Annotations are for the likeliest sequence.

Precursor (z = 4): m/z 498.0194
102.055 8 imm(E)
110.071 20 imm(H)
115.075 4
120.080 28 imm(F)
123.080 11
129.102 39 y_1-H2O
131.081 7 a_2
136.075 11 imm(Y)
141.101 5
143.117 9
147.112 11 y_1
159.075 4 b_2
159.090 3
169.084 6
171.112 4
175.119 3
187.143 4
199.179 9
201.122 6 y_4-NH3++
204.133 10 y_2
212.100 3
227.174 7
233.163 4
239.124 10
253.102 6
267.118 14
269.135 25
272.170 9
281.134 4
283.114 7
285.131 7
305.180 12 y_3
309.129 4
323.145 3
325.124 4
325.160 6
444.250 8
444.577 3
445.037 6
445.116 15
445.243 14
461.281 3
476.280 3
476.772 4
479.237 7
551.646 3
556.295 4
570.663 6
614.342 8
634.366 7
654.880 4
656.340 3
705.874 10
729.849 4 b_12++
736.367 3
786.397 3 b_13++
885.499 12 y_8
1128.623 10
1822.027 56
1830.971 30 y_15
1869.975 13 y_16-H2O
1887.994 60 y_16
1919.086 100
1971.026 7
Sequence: TGTYRQLFHPEQLITGK (very strong)
Calculated mass: 1988.0480 Da | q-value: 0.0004

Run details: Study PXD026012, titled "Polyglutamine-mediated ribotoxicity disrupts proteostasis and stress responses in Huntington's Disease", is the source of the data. The study's record names Homo sapiens and Mus musculus. The study asks how polyglutamine-expanded huntingtin disrupts translation, leading to ribosome pausing, collisions and eIF5A depletion in Huntington's disease models. Proteomics was done on isolated polysomes, including RNase-digested polysomes, and on detergent-resistant aggregate fractions from HD mouse brain and cultured cells. Recorded for this sample: method: HCD, Orbitrap MS/MS peak list (MaxQuant). Digestion was done with trypsin. Charge deconvolution was applied to those fragments whose charge was readable.